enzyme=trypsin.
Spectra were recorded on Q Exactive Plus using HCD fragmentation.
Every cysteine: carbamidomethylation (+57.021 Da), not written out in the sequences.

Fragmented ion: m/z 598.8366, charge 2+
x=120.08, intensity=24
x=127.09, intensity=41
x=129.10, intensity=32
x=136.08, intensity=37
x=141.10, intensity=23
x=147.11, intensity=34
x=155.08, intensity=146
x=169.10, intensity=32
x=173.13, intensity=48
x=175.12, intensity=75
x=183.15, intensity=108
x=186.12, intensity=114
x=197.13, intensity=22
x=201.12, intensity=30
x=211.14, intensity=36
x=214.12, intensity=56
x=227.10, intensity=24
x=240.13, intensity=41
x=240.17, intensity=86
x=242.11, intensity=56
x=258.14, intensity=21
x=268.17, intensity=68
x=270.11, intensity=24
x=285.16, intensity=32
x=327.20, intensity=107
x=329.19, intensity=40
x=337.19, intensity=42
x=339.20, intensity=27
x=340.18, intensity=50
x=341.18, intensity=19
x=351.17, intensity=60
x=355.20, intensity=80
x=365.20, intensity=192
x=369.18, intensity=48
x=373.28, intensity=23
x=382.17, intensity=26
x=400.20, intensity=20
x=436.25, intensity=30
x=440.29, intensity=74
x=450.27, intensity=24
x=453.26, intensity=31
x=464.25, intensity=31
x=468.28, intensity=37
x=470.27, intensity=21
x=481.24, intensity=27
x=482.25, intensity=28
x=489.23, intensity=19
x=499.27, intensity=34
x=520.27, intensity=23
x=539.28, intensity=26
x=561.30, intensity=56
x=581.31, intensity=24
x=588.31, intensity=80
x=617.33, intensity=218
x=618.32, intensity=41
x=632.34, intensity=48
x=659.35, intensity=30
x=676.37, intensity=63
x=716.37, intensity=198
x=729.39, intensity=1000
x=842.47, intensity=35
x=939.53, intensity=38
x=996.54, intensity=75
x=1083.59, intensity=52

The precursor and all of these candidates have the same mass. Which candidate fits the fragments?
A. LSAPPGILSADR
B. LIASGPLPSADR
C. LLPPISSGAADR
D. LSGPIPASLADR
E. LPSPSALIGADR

Option D: LSGPIPASLADR.

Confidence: 99%
Annotated peaks:
internal GP-CO	127.09
internal PA-CO	141.10
internal GP	155.08
internal PA	169.10
a2	173.13
y1	175.12
internal PI-CO	183.15
b2	201.12
internal PI	211.14
b3-H2O	240.13
internal SGP	242.11
b3	258.14
internal GPI	268.17
a4	327.20
b4-H2O	337.19
b4	355.20
y7^2	365.20
a5	440.29
b5-H2O	450.27
b5	468.28
y9^2	470.27
y5	561.30
y6	632.34
y7	729.39
y8	842.47
y9	939.53
y10	996.54
y11	1083.59